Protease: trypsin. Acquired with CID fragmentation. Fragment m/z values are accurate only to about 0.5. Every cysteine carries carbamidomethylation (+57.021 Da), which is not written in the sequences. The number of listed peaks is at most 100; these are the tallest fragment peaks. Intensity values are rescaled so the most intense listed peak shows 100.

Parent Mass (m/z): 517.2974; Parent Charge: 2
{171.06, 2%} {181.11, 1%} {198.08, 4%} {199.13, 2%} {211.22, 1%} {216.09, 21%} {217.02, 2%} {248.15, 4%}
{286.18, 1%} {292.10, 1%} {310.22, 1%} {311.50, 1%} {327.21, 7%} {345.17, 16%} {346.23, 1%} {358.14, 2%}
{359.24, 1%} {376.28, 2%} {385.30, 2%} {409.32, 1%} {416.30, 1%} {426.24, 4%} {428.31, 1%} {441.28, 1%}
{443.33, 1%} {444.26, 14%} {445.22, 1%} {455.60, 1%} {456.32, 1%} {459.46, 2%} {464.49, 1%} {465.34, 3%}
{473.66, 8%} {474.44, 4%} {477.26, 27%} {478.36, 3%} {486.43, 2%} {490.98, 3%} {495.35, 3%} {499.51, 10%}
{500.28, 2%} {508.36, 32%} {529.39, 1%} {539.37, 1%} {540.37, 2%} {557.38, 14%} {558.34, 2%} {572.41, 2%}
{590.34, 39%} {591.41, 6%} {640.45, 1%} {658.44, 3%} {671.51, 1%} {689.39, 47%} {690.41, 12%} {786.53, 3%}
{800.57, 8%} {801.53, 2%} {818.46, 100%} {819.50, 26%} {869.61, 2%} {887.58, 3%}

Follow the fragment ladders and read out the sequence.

A neutral mass of 1032.580 Da follows from the precursor at m/z 517.2974 with charge 2+.

y ions in order from the C-terminus, measured from water plus a proton (19.018):
y2 248.15: +229.13 = a mass that would fit D + N, or K/Q + T
y3 376.28: +128.13 = K/Q
y4 477.26: +100.98 = T
y5 590.34: +113.08 = L/I
y6 689.39: +99.05 = V
y7 818.46: +129.07 = E
Spacing between the final y ion and MH+: 215.13 = a mass that would fit K/Q + S, or N + T

b ions in order from the N-terminus, measured from a proton (1.007):
b2 216.09: +215.08 = a mass that would fit K/Q + S, or N + T
b3 345.17: +129.08 = E
b4 444.26: +99.09 = V
b5 557.38: +113.12 = L/I
b6 658.44: +101.06 = T
b7 786.53: +128.09 = K/Q
b8 887.58: +101.05 = T
Subtract the last b ion from the whole peptide (MH+, less water): 128.00 = K/Q

What the steps support is [215.08]EVLT(K/Q)T(K/Q); they leave the rest open. I and L are not distinguished.

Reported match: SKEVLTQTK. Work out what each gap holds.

- SK: calculated 215.127, observed 215.08
The whole peptide comes to 1032.582 Da, against 1032.580 measured.

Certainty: near certain
Fragment matches: b(2)-H2O (198.08); b(2) (216.09); y(2) (248.15); b(3)-H2O (327.21); b(3) (345.17); y(3) (376.28); b(4)-H2O (426.24); b(4) (444.26); b(4) 13C (445.22); y(8)(2+) (473.66); y(4) (477.26); y(4) 13C (478.36); p-H2O(2+) (508.36); b(5) (557.38); b(5) 13C (558.34); y(5) (590.34); y(5) 13C (591.41); b(6) (658.44); y(6) (689.39); y(6) 13C (690.41); b(7) (786.53); y(7)-H2O (800.57); y(7)-H2O 13C (801.53); y(7) (818.46); y(7) 13C (819.50); b(8) (887.58)